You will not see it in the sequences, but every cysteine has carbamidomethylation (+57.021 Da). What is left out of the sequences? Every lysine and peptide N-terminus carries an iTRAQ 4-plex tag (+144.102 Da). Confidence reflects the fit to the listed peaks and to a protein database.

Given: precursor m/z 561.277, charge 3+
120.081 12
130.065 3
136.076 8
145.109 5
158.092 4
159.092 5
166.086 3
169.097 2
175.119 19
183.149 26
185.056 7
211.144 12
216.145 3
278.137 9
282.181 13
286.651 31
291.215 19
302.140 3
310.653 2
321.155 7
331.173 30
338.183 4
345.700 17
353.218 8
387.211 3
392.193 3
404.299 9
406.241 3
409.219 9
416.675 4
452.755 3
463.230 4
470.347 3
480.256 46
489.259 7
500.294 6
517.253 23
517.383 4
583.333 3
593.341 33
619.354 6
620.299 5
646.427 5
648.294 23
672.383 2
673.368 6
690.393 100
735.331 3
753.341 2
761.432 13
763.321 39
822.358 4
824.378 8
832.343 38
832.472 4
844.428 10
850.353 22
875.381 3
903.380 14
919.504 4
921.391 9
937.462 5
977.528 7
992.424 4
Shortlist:
1. ADWMDSAAPLAAYR | almost certain
Modified residues: only the fixed ones; Share of listed intensity explained: 77%; Bond coverage: 13 of 13; Source protein: Peroxisomal acyl-coenzyme A oxidase 3 (Acox3, Q9EPL9); Location: 506-519; Taxon: Mus musculus; Measured neutral mass: 1680.809 Da
Ion assignments:
m/z 136.076: Imm-Y
m/z 145.109: whole tag
m/z 158.092: y1-NH3
m/z 159.092: Imm-W
m/z 169.097: internal AP
m/z 175.119: y1
m/z 183.149: internal PL-CO
m/z 211.144: internal PL
m/z 216.145: b1
m/z 282.181: internal APL
m/z 321.155: y2-NH3
m/z 331.173: b2
m/z 338.183: y2
m/z 345.700: y6++
m/z 353.218: internal AAPL
m/z 392.193: y3-NH3
m/z 409.219: y3
m/z 463.230: y4-NH3
m/z 480.256: y4
m/z 489.259: a3
m/z 517.253: b3
m/z 593.341: y5
m/z 620.299: a4
m/z 648.294: b4
m/z 673.368: y6-NH3
m/z 690.393: y6
m/z 735.331: a5
m/z 761.432: y7
m/z 763.321: b5
m/z 822.358: a6
m/z 832.343: b6-H2O
m/z 832.472: y8
m/z 850.353: b6
m/z 903.380: b7-H2O
m/z 919.504: y9
m/z 921.391: b7
m/z 992.424: b8

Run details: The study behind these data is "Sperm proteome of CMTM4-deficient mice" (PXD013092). Biological source: Mus musculus. Experimental condition: material: sperm; itraq mix: Cmtm4 knockout and wild type. Digestion: trypsin. Which instrument? Q Exactive.